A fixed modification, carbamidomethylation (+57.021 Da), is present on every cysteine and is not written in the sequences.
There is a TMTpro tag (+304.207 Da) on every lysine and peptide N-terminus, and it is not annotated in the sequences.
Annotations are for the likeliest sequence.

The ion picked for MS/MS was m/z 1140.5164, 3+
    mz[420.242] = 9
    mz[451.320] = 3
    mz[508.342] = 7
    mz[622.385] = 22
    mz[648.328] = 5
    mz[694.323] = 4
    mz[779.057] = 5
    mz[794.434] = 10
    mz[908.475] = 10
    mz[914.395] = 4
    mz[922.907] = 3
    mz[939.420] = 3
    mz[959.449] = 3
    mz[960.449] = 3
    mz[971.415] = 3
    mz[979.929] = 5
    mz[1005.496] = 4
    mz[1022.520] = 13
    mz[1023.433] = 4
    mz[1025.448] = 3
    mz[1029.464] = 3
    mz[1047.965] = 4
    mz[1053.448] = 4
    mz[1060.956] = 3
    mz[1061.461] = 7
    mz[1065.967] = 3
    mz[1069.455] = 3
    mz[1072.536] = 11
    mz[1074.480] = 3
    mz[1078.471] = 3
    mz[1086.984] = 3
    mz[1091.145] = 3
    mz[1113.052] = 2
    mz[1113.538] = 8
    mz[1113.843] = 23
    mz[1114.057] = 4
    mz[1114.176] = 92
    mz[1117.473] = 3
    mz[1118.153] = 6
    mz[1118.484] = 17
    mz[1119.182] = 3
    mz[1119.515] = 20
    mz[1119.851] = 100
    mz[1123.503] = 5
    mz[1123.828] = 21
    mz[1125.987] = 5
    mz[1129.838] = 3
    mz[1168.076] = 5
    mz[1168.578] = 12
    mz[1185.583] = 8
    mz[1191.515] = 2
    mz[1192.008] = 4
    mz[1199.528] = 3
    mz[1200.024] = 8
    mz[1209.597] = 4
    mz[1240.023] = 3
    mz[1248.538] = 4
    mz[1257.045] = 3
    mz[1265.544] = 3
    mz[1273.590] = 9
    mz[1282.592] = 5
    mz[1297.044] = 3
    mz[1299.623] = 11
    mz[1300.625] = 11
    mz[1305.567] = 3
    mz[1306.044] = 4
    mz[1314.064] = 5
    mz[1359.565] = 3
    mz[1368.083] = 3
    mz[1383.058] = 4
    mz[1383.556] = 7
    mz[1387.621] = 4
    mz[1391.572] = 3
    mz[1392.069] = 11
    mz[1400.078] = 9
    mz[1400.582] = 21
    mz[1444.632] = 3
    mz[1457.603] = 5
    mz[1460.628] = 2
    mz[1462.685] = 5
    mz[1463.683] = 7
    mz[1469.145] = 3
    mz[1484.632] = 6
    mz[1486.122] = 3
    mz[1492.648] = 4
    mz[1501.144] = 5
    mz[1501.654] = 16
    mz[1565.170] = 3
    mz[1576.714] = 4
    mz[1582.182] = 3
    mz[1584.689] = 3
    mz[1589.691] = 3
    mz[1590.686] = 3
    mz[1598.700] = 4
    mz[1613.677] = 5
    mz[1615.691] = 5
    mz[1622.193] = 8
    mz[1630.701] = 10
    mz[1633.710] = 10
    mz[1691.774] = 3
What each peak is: {"y1+": 451.320, "y2+": 508.342, "y3+": 622.385, "y5+": 794.434, "y6+": 908.475, "y7+": 1022.520, "y8+": 1185.583, "y9+": 1299.623, "y10+": 1462.685, "b1+": 420.242, "b3+": 648.328, "b8+": 1273.590, "b9++": 694.323, "b15++": 1060.956, "y7-NH3+": 1005.496, "y9-NH3+": 1282.592, "b6-CH4SO+": 959.449, "b7-CH4SO+": 1072.536, "b7-NH3+": 1119.515, "b8-CH4SO+": 1209.597, "b11-NH3+": 1598.700, "p-CH4SO+++": 1119.182, "b15++ 13C": 1061.461, "y9+ 13C": 1300.625, "y10+ 13C": 1463.683}
First choice: DNNM(+15.99)NNIHNNNNNNYNYNNGDNGK (very strong, 99%)
Calculated monoisotopic mass: 3418.5227 Da
Error: +1.4 ppm
Matched intensity: 25%
Bonds covered: 13 of 23
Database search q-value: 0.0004
Protein match: Uncharacterized protein (PF3D7_0704300, A0A143ZVW7)
Location: 1039-1062
Observed mass: 3418.527 Da

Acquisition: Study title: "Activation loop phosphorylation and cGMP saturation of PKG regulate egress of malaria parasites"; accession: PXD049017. Derived from Plasmodium falciparum 3D7. Sample conditions: strain: 3D7; material: schizonts; treatment: compound 2 for 2 h then washout for 15 min; extract: phosphopeptides (SMOAC TiO2 and Fe-NTA), high pH reversed-phase fraction; tmt mix: PKG-GFP control, pkg T695A and pkg T695E lines (rapamycin treated), 3 biological x 2 technical replicates; fraction: 4. The digest was prepared with trypsin. Instrument used: Orbitrap Eclipse. Fragmentation used: CID.